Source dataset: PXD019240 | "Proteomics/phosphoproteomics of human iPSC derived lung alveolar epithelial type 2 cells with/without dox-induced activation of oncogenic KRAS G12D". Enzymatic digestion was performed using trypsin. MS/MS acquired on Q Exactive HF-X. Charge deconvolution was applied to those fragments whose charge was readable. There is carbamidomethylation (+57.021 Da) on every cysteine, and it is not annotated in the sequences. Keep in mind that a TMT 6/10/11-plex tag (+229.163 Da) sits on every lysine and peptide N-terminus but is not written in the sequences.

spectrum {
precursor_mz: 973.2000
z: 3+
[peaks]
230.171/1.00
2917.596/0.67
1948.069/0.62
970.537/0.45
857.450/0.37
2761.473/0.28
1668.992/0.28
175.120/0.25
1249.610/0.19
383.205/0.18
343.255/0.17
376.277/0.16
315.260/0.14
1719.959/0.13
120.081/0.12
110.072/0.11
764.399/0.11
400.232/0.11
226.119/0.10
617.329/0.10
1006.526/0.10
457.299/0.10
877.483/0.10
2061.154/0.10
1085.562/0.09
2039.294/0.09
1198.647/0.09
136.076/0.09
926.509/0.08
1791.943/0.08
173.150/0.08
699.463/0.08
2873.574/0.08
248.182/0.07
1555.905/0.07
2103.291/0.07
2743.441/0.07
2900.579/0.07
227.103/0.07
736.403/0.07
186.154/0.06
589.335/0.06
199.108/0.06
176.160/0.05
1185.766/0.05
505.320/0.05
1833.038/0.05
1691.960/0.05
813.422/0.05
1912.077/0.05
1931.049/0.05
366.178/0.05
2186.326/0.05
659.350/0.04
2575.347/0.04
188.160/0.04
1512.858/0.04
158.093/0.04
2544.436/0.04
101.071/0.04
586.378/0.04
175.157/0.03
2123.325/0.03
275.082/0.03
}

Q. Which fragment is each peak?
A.
y1: 175.120
y3: 400.232
y6: 659.350
y8: 857.450
y9: 970.537
y10: 1085.562
y11: 1198.647
y12: 1555.905
y13: 1668.992
y15: 1912.077
y20: 2575.347
b1: 343.255
b2: 457.299
b3: 617.329
b4: 764.399
b5: 877.483
b6: 1006.526
b8: 1249.610
b10: 1719.959
b11: 1833.038
b12: 1948.069
b13: 2061.154
y1-NH3: 158.093
y3-NH3: 383.205
b12-NH3: 1931.049
a1: 315.260
a3: 589.335
a4: 736.403
a10: 1691.960
parent: 2917.596
internal PT: 199.108
internal PQ: 226.119
internal NC: 275.082
internal DLK: 586.378
internal DLKL: 699.463
imm Q: 101.071
imm F: 120.081
cleaved tag: 230.171

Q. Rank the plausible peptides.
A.
* LNCFLEQDLKLDIPTGTTPQR: 99%

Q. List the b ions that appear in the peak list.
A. b1, b2, b3, b4, b5, b6, b8, b10, b11, b12 and b13.

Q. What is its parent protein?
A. Kinesin-like protein KIF11 (KIF11, P52732), residues 909 to 929.